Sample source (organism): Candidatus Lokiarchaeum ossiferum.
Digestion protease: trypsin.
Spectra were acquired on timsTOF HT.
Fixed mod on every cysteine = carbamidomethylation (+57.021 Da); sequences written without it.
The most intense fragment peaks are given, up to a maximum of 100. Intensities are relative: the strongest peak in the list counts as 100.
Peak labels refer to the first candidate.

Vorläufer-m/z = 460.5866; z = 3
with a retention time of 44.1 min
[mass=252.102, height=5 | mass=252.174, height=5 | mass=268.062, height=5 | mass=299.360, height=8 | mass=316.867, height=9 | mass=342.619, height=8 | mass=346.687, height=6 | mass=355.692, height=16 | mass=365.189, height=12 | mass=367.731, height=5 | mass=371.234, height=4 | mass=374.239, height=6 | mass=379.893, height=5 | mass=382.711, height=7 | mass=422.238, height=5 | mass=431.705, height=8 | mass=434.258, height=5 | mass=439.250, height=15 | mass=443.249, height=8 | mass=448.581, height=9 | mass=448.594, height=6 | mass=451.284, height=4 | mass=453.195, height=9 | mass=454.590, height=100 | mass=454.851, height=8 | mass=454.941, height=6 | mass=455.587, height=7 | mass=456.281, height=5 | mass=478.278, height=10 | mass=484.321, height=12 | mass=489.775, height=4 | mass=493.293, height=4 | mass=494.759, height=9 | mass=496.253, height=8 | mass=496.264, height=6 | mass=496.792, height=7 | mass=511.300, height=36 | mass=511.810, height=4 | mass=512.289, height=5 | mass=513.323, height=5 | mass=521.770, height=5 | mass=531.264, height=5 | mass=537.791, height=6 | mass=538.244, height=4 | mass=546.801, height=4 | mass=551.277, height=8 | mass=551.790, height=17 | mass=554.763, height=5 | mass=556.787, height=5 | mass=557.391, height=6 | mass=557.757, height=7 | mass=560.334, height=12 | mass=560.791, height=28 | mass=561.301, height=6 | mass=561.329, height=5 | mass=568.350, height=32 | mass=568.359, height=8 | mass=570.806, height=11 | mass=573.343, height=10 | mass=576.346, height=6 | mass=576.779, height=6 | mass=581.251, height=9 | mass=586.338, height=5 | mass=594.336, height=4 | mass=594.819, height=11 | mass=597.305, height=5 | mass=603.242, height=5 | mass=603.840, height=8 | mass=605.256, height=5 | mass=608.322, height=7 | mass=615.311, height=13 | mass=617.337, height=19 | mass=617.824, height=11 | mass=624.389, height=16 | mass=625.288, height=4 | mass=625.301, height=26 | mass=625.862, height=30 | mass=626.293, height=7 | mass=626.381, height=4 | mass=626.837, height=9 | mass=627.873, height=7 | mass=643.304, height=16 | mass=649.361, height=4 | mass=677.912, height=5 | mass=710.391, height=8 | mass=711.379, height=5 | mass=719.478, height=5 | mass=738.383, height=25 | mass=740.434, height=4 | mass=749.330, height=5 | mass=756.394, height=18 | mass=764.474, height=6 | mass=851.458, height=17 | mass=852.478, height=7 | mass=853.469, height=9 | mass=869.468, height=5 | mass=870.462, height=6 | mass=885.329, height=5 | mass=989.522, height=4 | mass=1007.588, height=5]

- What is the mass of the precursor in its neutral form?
  With 1.00728 as the proton mass, (m/z − 1.00728) × 3 = 1378.738 Da.

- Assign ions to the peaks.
  454.590 prec-H2O^3
511.300 y4
568.350 y9^2
625.862 y10^2
560.791 b9^2
738.383 b6-H2O
617.337 b10^2
756.394 b6
551.790 b9-H2O^2
851.458 b7-H2O
624.389 y5
643.304 b5
615.311 a5
478.278 internal ILHN
494.759 b8-H2O^2
496.253 b4-H2O
608.322 b10-H2O^2
374.239 y3
869.468 b7
511.810 y8^2
625.288 b5-H2O
989.522 b8-NH3

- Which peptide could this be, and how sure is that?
  EDLREILHNIK
Match confidence: highly likely, 90%

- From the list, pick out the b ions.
  b5, b6, b7, b9 and b10.